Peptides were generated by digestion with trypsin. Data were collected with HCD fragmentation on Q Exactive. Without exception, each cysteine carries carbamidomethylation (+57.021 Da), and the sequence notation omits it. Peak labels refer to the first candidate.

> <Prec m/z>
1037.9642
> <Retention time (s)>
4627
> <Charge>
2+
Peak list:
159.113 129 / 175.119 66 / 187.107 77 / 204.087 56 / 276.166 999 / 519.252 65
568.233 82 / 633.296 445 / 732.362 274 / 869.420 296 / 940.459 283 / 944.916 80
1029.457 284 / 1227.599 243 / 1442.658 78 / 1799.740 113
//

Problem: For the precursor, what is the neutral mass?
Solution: 2073.914 Da, from (m/z − 1.00728) × 2.

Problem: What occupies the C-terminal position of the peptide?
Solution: Arginine (R).

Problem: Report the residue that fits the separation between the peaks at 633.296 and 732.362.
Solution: The peaks are 99.066 apart, matching valine (V) with residue mass 99.068.

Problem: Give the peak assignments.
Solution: y2 at 276.17; y5 at 633.30; y7 at 869.42; precursor-NH3++ at 1029.46; y8 at 940.46; y6 at 732.36; y11 at 1227.60; a2 at 159.11; y17++ at 944.92; b2 at 187.11; y1 at 175.12; y4 at 519.25

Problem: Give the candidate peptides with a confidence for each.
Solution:
1) SVDQSSEDSSLAHVNQDTR (almost certain, 99%)

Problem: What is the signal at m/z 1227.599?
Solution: m/z 1227.599 corresponds to y11, i.e. the last 11 residues (SSLAHVNQDTR), charge 1+.

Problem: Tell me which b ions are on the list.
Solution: b2.

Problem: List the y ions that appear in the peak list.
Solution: y1, y2, y4, y5, y6, y7, y8, y11 and y17.